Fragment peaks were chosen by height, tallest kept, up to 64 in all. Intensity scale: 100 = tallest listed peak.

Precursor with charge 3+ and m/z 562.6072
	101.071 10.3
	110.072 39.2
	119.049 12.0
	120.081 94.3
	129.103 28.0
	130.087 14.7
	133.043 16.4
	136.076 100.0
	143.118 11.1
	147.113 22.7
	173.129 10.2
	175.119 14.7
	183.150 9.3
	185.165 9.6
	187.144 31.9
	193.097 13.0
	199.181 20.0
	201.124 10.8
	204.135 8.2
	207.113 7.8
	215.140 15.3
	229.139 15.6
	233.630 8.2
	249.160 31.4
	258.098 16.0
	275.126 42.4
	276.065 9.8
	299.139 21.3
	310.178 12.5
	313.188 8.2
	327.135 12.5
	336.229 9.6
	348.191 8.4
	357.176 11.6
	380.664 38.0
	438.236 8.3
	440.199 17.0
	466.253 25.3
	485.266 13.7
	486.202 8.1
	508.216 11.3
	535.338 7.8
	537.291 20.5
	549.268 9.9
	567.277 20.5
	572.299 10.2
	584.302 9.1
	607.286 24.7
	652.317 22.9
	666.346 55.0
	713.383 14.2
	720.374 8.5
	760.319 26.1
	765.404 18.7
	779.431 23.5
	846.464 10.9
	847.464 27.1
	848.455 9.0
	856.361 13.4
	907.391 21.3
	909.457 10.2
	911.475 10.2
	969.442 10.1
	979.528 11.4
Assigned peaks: [(147.113, "y1"), (310.178, "y2"), (438.236, "y3"), (567.277, "y4"), (666.346, "y5"), (779.431, "y6"), (275.126, "b2"), (485.266, "b4"), (760.319, "b6"), (380.664, "b6++"), (907.391, "b7"), (129.103, "y1-H2O"), (130.087, "y1-NH3"), (549.268, "y4-H2O"), (276.065, "internal C(+57.02)D"), (357.176, "internal VEQ"), (486.202, "internal PLC(+57.02)D"), (101.071, "imm. Q"), (110.072, "imm. H"), (120.081, "imm. F"), (133.043, "imm. C(cam)"), (136.076, "imm. Y")]
Peptide: HHPLC(+57.02)DFIVEQYK
How sure: 99%
Modified residues: carbamidomethylation on C5
Elemental formula: C77H112N20O21S
Intensity explained: 51%
Source protein: 5'-3' exoribonuclease 2 (XRN2, Q5ZIP4)
Position in protein: 688-700
Taxon: Gallus gallus
Order not fixed by the main ion series: P3-L4, C5-D6

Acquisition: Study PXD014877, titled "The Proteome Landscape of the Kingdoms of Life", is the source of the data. Conditions of this sample: organism: Gallus gallus; fraction: high-pH fraction 7. Digestion: trypsin. Instrument and fragmentation method: Q Exactive, HCD.